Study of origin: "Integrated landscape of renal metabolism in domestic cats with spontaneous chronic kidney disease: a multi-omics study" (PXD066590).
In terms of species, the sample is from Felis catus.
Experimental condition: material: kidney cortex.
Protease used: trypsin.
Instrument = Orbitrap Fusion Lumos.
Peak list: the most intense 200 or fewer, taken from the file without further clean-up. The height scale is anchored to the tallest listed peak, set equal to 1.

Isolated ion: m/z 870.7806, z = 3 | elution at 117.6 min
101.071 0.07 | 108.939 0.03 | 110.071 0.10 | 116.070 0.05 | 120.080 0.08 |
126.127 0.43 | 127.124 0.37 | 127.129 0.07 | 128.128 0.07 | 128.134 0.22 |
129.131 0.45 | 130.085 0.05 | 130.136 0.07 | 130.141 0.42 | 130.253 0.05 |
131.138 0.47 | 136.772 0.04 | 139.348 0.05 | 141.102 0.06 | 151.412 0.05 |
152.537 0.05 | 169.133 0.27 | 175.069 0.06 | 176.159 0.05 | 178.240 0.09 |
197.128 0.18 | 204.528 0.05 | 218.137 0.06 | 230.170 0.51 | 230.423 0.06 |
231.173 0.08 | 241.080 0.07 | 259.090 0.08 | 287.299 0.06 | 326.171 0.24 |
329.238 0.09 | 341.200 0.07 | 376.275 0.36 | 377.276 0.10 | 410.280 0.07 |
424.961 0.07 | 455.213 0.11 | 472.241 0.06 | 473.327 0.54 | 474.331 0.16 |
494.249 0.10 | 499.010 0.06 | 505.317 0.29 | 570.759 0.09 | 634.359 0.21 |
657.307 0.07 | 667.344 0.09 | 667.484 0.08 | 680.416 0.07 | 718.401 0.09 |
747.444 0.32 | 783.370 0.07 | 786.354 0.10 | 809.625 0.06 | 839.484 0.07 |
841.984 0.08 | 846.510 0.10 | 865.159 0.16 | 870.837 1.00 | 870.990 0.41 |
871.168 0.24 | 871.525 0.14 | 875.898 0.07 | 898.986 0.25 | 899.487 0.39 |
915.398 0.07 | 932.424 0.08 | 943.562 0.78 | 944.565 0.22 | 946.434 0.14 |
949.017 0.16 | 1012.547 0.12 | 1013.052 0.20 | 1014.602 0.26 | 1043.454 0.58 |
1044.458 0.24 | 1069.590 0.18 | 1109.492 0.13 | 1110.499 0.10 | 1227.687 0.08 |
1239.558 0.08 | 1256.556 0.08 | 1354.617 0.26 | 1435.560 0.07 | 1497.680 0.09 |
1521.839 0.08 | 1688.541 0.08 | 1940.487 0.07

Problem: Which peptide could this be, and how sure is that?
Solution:
1) VWAHYEEQPVEEVAPVLEEK[TMT6plex], probability 99%

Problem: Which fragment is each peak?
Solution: 101.071 (imm Q), 110.071 (imm H), 126.127 (tag reporter), 127.124 (tag reporter), 127.129 (tag reporter), 128.128 (tag reporter), 128.134 (tag reporter), 129.131 (tag reporter), 130.136 (tag reporter), 130.141 (tag reporter), 131.138 (tag reporter), 230.170 (whole tag), 231.173 (whole tag M+1), 326.171 (internal-PVE), 376.275 (y1), 377.276 (y1 M+1), 455.213 (internal-PVEE), 494.249 (b4), 505.317 (y2), 570.759 (b9²⁺), 634.359 (y3), 657.307 (b5), 747.444 (y4), 786.354 (b6), 846.510 (y5), 915.398 (b7), 943.562 (y6), 944.565 (y6 M+1), 1014.602 (y7), 1043.454 (b8), 1044.458 (b8 M+1)

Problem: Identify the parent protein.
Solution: Staphylococcal nuclease domain-containing protein (SND1, A0ABI7WSD9), residues 657 to 676.

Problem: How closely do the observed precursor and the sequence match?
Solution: Theory gives m/z 870.7812; the error is then -0.6 ppm.

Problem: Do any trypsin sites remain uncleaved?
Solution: Missed cleavages: none.